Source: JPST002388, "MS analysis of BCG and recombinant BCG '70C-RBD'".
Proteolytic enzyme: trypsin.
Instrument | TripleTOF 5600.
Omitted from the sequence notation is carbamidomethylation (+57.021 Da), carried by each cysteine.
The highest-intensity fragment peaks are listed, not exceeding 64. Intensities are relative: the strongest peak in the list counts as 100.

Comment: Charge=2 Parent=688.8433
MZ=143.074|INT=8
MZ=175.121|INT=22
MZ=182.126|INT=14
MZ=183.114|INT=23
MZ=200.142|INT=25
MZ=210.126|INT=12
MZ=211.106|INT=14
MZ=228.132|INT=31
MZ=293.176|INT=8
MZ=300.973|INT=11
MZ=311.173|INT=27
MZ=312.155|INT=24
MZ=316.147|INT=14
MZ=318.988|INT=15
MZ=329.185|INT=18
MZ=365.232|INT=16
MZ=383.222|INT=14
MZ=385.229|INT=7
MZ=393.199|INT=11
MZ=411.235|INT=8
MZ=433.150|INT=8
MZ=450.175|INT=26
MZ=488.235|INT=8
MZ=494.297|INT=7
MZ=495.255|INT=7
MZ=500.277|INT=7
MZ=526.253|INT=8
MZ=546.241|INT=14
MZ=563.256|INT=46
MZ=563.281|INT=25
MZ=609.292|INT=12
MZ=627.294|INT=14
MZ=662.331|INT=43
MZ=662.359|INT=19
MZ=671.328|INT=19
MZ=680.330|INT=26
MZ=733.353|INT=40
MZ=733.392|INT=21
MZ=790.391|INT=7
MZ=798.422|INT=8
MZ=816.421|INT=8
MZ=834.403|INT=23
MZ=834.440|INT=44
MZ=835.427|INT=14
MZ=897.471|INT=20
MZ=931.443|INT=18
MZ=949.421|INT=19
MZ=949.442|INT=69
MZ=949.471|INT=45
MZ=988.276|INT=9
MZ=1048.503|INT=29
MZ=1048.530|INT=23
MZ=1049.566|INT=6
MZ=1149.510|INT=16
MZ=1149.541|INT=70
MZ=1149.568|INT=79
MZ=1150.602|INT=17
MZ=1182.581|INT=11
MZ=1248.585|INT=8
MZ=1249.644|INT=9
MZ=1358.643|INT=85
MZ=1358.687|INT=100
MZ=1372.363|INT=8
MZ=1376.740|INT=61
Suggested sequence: QVTVDTAVLCDR (confidence 99%)
Formula: C56H97N17O21S | Theoretical neutral mass: 1375.6766 Da | Mass error: -3.3 ppm | Matched intensity: 43% | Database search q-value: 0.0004 | Neutral mass: 1375.672 Da
Peak annotations:
MZ=143.074|INT=8 = ?
MZ=175.121|INT=22 = y1
MZ=182.126|INT=14 = ?
MZ=183.114|INT=23 = ?
MZ=200.142|INT=25 = a2
MZ=210.126|INT=12 = b2-H2O
MZ=211.106|INT=14 = b2-NH3
MZ=228.132|INT=31 = b2
MZ=293.176|INT=8 = ?
MZ=300.973|INT=11 = ?
MZ=311.173|INT=27 = b3-H2O
MZ=312.155|INT=24 = b3-NH3
MZ=316.147|INT=14 = int(TVD)
MZ=318.988|INT=15 = ?
MZ=329.185|INT=18 = b3
MZ=365.232|INT=16 = ?
MZ=383.222|INT=14 = ?
MZ=385.229|INT=7 = ?
MZ=393.199|INT=11 = ?
MZ=411.235|INT=8 = ?
MZ=433.150|INT=8 = y3-NH3
MZ=450.175|INT=26 = y3
MZ=488.235|INT=8 = ?
MZ=494.297|INT=7 = ?
MZ=495.255|INT=7 = ?
MZ=500.277|INT=7 = ?
MZ=526.253|INT=8 = b5-NH3
MZ=546.241|INT=14 = y4-NH3
MZ=563.256|INT=46 = y4
MZ=563.281|INT=25 = ?
MZ=609.292|INT=12 = ?
MZ=627.294|INT=14 = b6-NH3
MZ=662.331|INT=43 = y5
MZ=662.359|INT=19 = ?
MZ=671.328|INT=19 = ?
MZ=680.330|INT=26 = precursor-NH3++
MZ=733.353|INT=40 = y6
MZ=733.392|INT=21 = ?
MZ=790.391|INT=7 = ?
MZ=798.422|INT=8 = ?
MZ=816.421|INT=8 = ?
MZ=834.403|INT=23 = y7
MZ=834.440|INT=44 = ?
MZ=835.427|INT=14 = ?
MZ=897.471|INT=20 = ?
MZ=931.443|INT=18 = y8-H2O
MZ=949.421|INT=19 = ?
MZ=949.442|INT=69 = y8
MZ=949.471|INT=45 = ?
MZ=988.276|INT=9 = ?
MZ=1048.503|INT=29 = y9
MZ=1048.530|INT=23 = ?
MZ=1049.566|INT=6 = ?
MZ=1149.510|INT=16 = ?
MZ=1149.541|INT=70 = ?
MZ=1149.568|INT=79 = y10
MZ=1150.602|INT=17 = ?
MZ=1182.581|INT=11 = ?
MZ=1248.585|INT=8 = ?
MZ=1249.644|INT=9 = ?
MZ=1358.643|INT=85 = ?
MZ=1358.687|INT=100 = ?
MZ=1372.363|INT=8 = ?
MZ=1376.740|INT=61 = ?